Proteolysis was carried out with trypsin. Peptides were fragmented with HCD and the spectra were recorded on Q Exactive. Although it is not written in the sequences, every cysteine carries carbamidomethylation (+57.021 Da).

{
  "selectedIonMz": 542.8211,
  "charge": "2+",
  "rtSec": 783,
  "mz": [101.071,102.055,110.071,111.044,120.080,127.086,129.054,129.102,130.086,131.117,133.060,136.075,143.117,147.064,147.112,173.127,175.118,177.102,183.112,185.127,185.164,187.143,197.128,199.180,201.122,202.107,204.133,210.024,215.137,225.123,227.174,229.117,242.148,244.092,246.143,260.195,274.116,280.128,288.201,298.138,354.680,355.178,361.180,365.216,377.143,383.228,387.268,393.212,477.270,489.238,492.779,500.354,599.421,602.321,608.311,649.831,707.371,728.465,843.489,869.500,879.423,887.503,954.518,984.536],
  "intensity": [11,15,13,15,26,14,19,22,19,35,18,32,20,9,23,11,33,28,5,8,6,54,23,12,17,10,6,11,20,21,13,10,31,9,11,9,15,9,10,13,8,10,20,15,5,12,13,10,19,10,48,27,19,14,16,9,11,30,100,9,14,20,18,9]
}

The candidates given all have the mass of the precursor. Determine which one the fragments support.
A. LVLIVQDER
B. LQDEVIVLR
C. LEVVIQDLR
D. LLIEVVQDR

Candidate B: LQDEVIVLR. Count of matched b and y ions: 1 for A, 8 for B, 2 for C and 2 for D.

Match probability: 99%
Identified fragments:
| m/z | ion |
|---|---|
| 175.12 | y1+ |
| 288.20 | y2+ |
| 387.27 | y3+ |
| 500.35 | y4+ |
| 599.42 | y5+ |
| 728.47 | y6+ |
| 843.49 | y7+ |
| 242.15 | b2+ |
| 954.52 | y8-NH3+ |
| 477.27 | y8-H2O++ |
| 225.12 | b2-NH3+ |
| 101.07 | immonium Q |
| 102.06 | immonium E |